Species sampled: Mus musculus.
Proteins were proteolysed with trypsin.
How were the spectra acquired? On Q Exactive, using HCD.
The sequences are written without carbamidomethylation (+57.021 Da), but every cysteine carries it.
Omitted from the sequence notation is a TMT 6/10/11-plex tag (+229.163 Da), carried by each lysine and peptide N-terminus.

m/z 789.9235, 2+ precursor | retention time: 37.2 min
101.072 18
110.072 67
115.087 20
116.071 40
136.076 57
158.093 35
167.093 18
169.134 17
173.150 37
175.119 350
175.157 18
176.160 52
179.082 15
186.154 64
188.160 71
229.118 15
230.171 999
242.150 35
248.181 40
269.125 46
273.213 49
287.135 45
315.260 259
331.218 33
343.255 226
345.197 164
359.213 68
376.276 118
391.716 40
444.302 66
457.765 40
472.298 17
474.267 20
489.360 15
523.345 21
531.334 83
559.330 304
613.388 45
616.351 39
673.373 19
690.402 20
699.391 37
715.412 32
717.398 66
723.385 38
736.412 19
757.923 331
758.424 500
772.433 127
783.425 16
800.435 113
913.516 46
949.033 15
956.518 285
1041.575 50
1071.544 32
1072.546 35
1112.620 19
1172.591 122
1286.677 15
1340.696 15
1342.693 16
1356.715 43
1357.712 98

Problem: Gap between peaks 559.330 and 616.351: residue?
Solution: Spacing 57.021 -> glycine (G), residue mass 57.021.

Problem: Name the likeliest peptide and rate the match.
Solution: ITDGTM[Oxidation]LQAVER - 99%

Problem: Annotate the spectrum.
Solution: 175.119: y1+, 474.267: y4+, 715.412: y6+, 343.255: b1+, 444.302: b2+, 559.330: b3+, 616.351: b4+, 717.398: b5+, 158.093: y1-NH3+, 287.135: y2-NH3+, 956.518: y9-CH4SO+, 1071.544: y10-CH4SO+, 1172.591: y11-CH4SO+, 699.391: b5-H2O+, 800.435: b6-CH4SO+, 913.516: b7-CH4SO+, 1041.575: b8-CH4SO+, 1112.620: b9-CH4SO+, 315.260: a1+, 531.334: a3+, 757.923: precursor-CH4SO++, 101.072: imm(Q), 230.171: whole tag, 758.424: precursor-CH4SO++ isotope, 1072.546: y10-CH4SO+ isotope

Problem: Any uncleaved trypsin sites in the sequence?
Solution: The peptide contains none.

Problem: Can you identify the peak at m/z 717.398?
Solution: The m/z 717.398 peak is b5+, meaning the first 5 residues (ITDGT), charge 1+.

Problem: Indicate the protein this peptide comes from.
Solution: Coatomer subunit gamma-2 (Copg2, Q9QXK3), residues 131 to 142.

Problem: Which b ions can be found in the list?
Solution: b1, b2, b3, b4 and b5.